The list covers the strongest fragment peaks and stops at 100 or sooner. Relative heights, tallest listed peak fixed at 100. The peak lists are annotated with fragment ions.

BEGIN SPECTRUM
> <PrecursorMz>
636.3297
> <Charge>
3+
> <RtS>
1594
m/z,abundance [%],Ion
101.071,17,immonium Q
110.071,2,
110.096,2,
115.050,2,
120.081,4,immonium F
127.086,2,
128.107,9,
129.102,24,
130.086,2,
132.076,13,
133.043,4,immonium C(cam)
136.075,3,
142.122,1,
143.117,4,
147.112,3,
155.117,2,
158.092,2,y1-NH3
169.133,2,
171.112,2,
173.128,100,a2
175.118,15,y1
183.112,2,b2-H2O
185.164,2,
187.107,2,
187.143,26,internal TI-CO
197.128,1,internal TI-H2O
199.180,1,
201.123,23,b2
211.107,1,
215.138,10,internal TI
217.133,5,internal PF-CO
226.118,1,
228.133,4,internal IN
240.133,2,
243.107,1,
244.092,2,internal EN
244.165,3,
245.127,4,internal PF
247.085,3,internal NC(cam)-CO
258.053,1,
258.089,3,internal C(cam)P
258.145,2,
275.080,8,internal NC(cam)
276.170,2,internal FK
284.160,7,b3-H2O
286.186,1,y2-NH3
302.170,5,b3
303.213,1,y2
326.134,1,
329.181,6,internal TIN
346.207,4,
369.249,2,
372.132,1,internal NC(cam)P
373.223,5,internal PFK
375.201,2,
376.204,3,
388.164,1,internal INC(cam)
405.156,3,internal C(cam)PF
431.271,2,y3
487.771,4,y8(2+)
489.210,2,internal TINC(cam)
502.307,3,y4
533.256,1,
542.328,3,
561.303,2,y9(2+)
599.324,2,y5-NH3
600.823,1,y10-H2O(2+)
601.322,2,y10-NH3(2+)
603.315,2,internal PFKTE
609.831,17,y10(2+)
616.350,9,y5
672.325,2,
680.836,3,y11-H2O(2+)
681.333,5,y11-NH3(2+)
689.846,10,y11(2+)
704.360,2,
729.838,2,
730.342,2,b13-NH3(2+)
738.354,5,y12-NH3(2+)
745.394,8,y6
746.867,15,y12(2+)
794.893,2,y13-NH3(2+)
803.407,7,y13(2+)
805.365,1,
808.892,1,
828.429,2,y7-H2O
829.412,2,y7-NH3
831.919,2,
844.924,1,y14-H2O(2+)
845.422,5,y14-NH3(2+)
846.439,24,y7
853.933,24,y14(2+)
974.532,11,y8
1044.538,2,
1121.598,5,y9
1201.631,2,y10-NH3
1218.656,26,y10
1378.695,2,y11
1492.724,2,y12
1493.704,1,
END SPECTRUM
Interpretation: TVTINC(cam)PFKTENAQKR
Match probability: 0.99
Mods: carbamidomethylation on C6
Theoretical neutral mass: 1905.9731 Da
Error: -3.0 ppm
Matched intensity: 80%
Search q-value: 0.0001
From protein: Polymeric immunoglobulin receptor (PIGR, P01833)
Residues: 147-162
Species: Homo sapiens
Neutral mass: 1905.967 Da

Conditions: The study covers Mycobacterium tuberculosis and Homo sapiens. Sample conditions: extract: FASP tryptic digest. Proteolysis: trypsin. These are HCD spectra acquired on Q Exactive.